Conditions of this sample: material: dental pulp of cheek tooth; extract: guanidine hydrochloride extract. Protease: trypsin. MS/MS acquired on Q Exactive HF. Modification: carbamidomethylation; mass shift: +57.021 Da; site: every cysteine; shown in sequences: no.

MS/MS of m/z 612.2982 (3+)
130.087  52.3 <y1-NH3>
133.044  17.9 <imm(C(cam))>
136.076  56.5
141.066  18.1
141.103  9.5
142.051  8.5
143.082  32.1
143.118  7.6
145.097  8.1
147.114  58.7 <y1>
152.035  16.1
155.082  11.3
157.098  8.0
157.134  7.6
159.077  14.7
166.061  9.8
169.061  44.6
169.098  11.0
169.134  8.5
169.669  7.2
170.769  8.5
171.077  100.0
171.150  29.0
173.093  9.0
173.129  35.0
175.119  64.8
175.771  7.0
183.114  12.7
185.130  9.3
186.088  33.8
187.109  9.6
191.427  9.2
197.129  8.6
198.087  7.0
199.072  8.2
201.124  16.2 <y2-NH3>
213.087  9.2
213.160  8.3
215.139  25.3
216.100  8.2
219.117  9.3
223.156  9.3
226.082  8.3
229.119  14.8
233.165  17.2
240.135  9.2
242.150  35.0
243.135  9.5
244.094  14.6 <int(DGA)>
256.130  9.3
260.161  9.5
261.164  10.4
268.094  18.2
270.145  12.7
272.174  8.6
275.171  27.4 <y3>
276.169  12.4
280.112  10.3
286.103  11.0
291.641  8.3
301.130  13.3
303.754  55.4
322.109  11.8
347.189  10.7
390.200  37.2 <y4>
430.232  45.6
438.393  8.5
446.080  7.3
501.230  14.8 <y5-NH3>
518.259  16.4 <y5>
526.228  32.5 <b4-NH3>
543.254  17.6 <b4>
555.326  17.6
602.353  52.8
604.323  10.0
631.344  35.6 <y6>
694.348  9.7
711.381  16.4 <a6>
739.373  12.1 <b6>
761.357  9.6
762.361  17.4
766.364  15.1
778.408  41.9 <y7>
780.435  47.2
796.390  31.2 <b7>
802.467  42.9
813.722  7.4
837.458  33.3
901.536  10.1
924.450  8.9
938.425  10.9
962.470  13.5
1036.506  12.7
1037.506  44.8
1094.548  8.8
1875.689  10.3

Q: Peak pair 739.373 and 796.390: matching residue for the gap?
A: The spacing of 57.017 matches glycine (G), whose residue mass is 57.021.

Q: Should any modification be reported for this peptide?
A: No modifications to list.

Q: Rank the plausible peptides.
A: QEREPVGTCFLQDGAK [confident, 99%]

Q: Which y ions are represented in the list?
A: y1, y3, y4, y5, y6 and y7.

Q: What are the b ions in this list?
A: b4, b6 and b7.

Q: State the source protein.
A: Integrin alpha-V (FAM171B, A0A5F5PGU3), residues 150 to 165.

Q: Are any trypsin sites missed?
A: The sequence shows 1: after R3.